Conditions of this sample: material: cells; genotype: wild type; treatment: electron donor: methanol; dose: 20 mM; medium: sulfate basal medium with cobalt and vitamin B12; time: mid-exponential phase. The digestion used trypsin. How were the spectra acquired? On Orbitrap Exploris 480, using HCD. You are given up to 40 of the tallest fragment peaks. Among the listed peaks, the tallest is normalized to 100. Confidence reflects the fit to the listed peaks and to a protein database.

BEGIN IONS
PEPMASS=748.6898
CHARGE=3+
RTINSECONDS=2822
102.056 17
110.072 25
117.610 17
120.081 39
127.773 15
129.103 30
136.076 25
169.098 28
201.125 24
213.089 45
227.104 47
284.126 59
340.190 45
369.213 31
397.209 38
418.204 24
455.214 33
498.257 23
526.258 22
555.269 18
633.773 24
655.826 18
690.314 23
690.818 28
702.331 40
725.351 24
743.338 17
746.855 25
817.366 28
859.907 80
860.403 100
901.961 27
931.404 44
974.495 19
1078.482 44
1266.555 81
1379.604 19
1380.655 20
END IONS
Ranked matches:
1) APDLEPELIGMFNDFHDAGR (confident)
Elemental formula: C99H146N26O32S
Monoisotopic mass: 2243.0317 Da
Explained intensity: 81%
Cleavages seen: 13 of 19
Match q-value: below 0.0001
Protein match: Chromosomal replication initiator protein DnaA (C3Y92_00005, A0A4P6HIW0)
Position in protein: 219-238
Measured neutral mass: 2243.048 Da
Order taken from the database: A1-P2, P6-E7, G10-M11, D17-R20
Peak identities:
860.403  y15(2+) isotope
1266.555  y11
859.907  y15(2+)
284.126  b3
227.104  internal-EP
213.089  internal-PD
340.190  internal-LEP
1078.482  y9
931.404  y8
702.331  y6
120.081  Imm-F
397.209  b4
455.214  internal-PDLE
369.213  a4
169.098  b2
690.818  y12(2+) isotope
817.366  y7
746.855  y13(2+)
110.072  Imm-H
418.204  y4
633.773  y11(2+)
498.257  a5
690.314  y12(2+)
526.258  b5
1379.604  y12
555.269  y5
102.056  Imm-E